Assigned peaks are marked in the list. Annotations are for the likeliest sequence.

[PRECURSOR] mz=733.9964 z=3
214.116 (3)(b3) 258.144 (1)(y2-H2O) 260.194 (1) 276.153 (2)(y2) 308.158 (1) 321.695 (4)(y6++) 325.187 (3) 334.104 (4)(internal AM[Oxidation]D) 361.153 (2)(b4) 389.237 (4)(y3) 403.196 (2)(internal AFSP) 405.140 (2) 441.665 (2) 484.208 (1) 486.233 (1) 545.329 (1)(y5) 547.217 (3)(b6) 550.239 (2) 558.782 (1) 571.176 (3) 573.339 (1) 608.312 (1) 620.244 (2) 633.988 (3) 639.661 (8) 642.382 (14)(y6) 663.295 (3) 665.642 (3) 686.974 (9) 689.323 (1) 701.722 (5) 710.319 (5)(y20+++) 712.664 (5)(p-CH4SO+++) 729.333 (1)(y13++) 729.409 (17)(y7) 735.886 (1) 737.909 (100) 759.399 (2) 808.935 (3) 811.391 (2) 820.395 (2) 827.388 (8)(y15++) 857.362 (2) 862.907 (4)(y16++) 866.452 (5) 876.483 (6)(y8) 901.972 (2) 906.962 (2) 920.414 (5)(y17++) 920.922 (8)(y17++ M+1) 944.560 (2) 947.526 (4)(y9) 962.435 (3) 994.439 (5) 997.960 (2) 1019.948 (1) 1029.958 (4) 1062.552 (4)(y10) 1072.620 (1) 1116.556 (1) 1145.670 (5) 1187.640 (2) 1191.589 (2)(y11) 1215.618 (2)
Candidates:
1. AAAM[Oxidation]DAPVDLEDAFSPGVLEK + a calcium ion in place of two protons (+37.947 Da) (site open)	fairly high, 90%
Source protein: Major capsid protein (gp32, A9J7B7); Measured neutral mass: 2198.967 Da

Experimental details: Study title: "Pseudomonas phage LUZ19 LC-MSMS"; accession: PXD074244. Species sampled: Pseudomonas phage LUZ19. Proteins were proteolysed with trypsin. Note that the instrument was impact II.